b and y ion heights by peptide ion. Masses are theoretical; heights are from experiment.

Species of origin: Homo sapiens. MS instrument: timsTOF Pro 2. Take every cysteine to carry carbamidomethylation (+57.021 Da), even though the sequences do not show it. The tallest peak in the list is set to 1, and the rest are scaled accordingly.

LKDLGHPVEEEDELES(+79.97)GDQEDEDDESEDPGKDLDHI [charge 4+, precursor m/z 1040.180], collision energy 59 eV
mass=242.186, height=0.326 [b(2)];
mass=269.161, height=0.509 [y(2)];
mass=357.213, height=0.341 [b(3)];
mass=370.701, height=0.355 [y(6)(2+)];
mass=384.188, height=0.267 [y(3)];
mass=399.211, height=0.374 [y(7)(2+)];
mass=430.753, height=0.315 [b(8)(2+)];
mass=447.738, height=0.989 [y(8)(2+)];
mass=470.297, height=0.157 [b(4)];
mass=495.274, height=0.377 [b(9)(2+)];
mass=497.272, height=0.637 [y(4)];
mass=505.251, height=0.198 [y(9)(2+)];
mass=527.319, height=0.256 [b(5)];
mass=559.796, height=0.205 [b(10)(2+)];
mass=569.772, height=0.264 [y(10)(2+)];
mass=612.299, height=0.505 [y(5)];
mass=613.288, height=0.165 [y(11)(2+)];
mass=624.317, height=0.278 [b(11)(2+)];
mass=664.378, height=0.586 [b(6)];
mass=677.810, height=0.212 [y(12)(2+)];
mass=681.830, height=0.319 [b(12)(2+)];
mass=735.323, height=0.403 [y(13)(2+)];
mass=740.394, height=0.092 [y(6)];
mass=746.352, height=0.322 [b(13)(2+)];
mass=761.430, height=0.242 [b(7)];
mass=792.837, height=0.238 [y(14)(2+)];
mass=797.415, height=0.366 [y(7)];
mass=802.894, height=0.421 [b(14)(2+)];
mass=857.358, height=0.106 [y(15)(2+)];
mass=860.499, height=0.176 [b(8)];
mass=867.415, height=0.297 [b(15)(2+)];
mass=894.468, height=1.000 [y(8)];
mass=914.871, height=0.176 [y(16)(2+)];
mass=979.393, height=0.121 [y(17)(2+)];
mass=979.425, height=0.366 [b(17)(2+)];
mass=989.541, height=0.308 [b(9)];
mass=1009.495, height=0.297 [y(9)];
mass=1036.938, height=0.590 [b(18)(2+)];
mass=1043.422, height=0.132 [y(18)(2+)];
mass=1100.935, height=0.223 [y(19)(2+)];
mass=1100.968, height=0.245 [b(19)(2+)];
mass=1118.584, height=0.161 [b(10)];
mass=1129.446, height=0.099 [y(20)(2+)];
mass=1138.537, height=0.070 [y(10)];
mass=1165.489, height=0.154 [b(20)(2+)];
mass=1212.945, height=0.234 [y(21)(2+)];
mass=1223.002, height=0.128 [b(21)(2+)];
mass=1225.570, height=0.150 [y(11)];
mass=1247.627, height=0.256 [b(11)];
mass=1277.467, height=0.201 [y(22)(2+)];
mass=1287.524, height=0.033 [b(22)(2+)];
mass=1345.037, height=0.157 [b(23)(2+)];
mass=1354.612, height=0.081 [y(12)];
mass=1362.654, height=0.077 [b(12)];
mass=1398.530, height=0.278 [y(24)(2+)];
mass=1402.551, height=0.095 [b(24)(2+)];
mass=1456.043, height=0.231 [y(25)(2+)];
mass=1469.639, height=0.146 [y(13)];
mass=1491.696, height=0.157 [b(13)];
mass=1520.565, height=0.238 [y(26)(2+)];
mass=1575.109, height=0.081 [b(27)(2+)];
mass=1584.666, height=0.157 [y(14)];
mass=1585.086, height=0.114 [y(27)(2+)];
mass=1604.780, height=0.157 [b(14)];
mass=1632.623, height=0.209 [b(28)(2+)];
mass=1649.607, height=0.216 [y(28)(2+)];
mass=1828.736, height=0.194 [y(16)]

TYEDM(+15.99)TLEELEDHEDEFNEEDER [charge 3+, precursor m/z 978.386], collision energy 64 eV
mass=265.118, height=0.574 [b(2)];
mass=304.162, height=1.000 [y(2)];
mass=394.161, height=0.323 [b(3)];
mass=396.162, height=0.179 [y(6)(2+)];
mass=419.188, height=0.256 [y(3)];
mass=509.188, height=0.350 [b(4)];
mass=548.231, height=0.690 [y(4)];
mass=656.223, height=0.466 [b(5)];
mass=656.252, height=0.251 [y(10)(2+)];
mass=677.274, height=0.601 [y(5)];
mass=724.782, height=0.341 [y(11)(2+)];
mass=757.271, height=0.242 [b(6)];
mass=782.295, height=0.323 [y(12)(2+)];
mass=791.317, height=0.386 [y(6)];
mass=846.816, height=0.193 [y(13)(2+)];
mass=870.355, height=0.238 [b(7)];
mass=876.351, height=0.273 [b(14)(2+)];
mass=903.358, height=0.309 [y(14)(2+)];
mass=938.385, height=0.552 [y(7)];
mass=967.880, height=0.404 [y(15)(2+)];
mass=998.386, height=0.247 [b(16)(2+)];
mass=999.398, height=0.238 [b(8)];
mass=1032.401, height=0.184 [y(16)(2+)];
mass=1067.428, height=0.301 [y(8)];
mass=1088.943, height=0.301 [y(17)(2+)];
mass=1128.440, height=0.229 [b(9)];
mass=1139.467, height=0.309 [y(18)(2+)];
mass=1182.455, height=0.045 [y(9)];
mass=1212.985, height=0.197 [y(19)(2+)];
mass=1241.524, height=0.152 [b(10)];
mass=1270.498, height=0.301 [y(20)(2+)];
mass=1311.497, height=0.099 [y(10)];
mass=1315.498, height=0.197 [b(21)(2+)];
mass=1335.019, height=0.381 [y(21)(2+)];
mass=1416.551, height=0.112 [y(22)(2+)];
mass=1448.556, height=0.242 [y(11)];
mass=1485.594, height=0.117 [b(12)];
mass=1563.583, height=0.139 [y(12)];
mass=1692.626, height=0.108 [y(13)]

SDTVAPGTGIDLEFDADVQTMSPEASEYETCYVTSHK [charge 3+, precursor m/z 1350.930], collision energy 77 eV
mass=203.066, height=0.634 [b(2)];
mass=284.172, height=0.732 [y(2)];
mass=304.114, height=0.537 [b(3)];
mass=403.182, height=0.528 [b(4)];
mass=472.251, height=0.715 [y(4)];
mass=474.219, height=0.618 [b(5)];
mass=571.272, height=0.406 [b(6)];
mass=571.320, height=0.545 [y(5)];
mass=628.294, height=0.098 [b(7)];
mass=644.287, height=0.480 [y(10)(2+)];
mass=708.809, height=1.000 [y(11)(2+)];
mass=729.341, height=0.366 [b(8)];
mass=734.383, height=0.553 [y(6)];
mass=752.325, height=0.423 [y(12)(2+)];
mass=786.363, height=0.260 [b(9)];
mass=852.365, height=0.504 [y(14)(2+)];
mass=894.414, height=0.585 [y(7)];
mass=899.447, height=0.276 [b(10)];
mass=900.891, height=0.366 [y(15)(2+)];
mass=995.461, height=0.301 [y(8)];
mass=1124.480, height=0.398 [y(19)(2+)];
mass=1124.504, height=0.431 [y(9)];
mass=1231.528, height=0.317 [y(21)(2+)];
mass=1256.600, height=0.073 [b(13)];
mass=1287.567, height=0.325 [y(10)];
mass=1398.094, height=0.154 [y(24)(2+)];
mass=1503.642, height=0.325 [y(12)];
mass=1574.679, height=0.106 [y(13)];
mass=1661.724, height=0.398 [y(29)(2+)];
mass=1789.285, height=0.187 [y(32)(2+)];
mass=1800.775, height=0.276 [y(15)];
mass=1824.803, height=0.081 [y(33)(2+)]